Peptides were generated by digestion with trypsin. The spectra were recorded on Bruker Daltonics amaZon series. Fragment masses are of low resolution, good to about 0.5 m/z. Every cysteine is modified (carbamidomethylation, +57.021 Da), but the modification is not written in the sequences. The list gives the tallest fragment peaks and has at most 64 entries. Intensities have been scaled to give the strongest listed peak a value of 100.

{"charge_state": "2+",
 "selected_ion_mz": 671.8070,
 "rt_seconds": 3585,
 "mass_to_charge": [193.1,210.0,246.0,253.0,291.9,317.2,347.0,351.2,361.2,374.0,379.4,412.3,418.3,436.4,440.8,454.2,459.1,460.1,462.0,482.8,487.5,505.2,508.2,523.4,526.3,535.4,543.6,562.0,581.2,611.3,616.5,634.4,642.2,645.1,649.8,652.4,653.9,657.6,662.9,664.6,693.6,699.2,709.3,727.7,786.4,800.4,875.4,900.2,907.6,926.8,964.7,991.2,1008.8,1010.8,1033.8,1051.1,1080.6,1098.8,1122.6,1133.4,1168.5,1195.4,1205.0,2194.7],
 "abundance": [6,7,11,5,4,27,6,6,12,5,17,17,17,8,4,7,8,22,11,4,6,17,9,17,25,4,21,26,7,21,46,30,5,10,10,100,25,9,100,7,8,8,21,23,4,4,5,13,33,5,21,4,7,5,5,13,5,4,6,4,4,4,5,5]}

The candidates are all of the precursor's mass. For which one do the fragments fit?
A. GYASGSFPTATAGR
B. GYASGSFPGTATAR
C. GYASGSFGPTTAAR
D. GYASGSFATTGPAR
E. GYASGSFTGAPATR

Answer C: GYASGSFGPTTAAR. Match counts for b and y ions: 13 for A, 16 for B, 18 for C, 14 for D and 14 for E.

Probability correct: 99%
Ions assigned: a2 at 193.1, y3 at 317.2, a4 at 351.2, b4-H2O at 361.2, b4 at 379.4, y4 or b5-H2O at 418.3, b5 at 436.4, y9++ at 454.2, y10++ at 482.8, b6-H2O at 505.2, b6 at 523.4, y11++ at 526.3, y12++ at 562.0, y6 at 616.5, y13-H2O++ at 634.4, b7-H2O at 652.4, parent-H2O++ at 662.9, b8-H2O at 709.3, b8 at 727.7, y9 at 907.6, y10 at 964.7, y11-H2O at 1033.8, b12-NH3 at 1080.6, y12 at 1122.6, b13 at 1168.5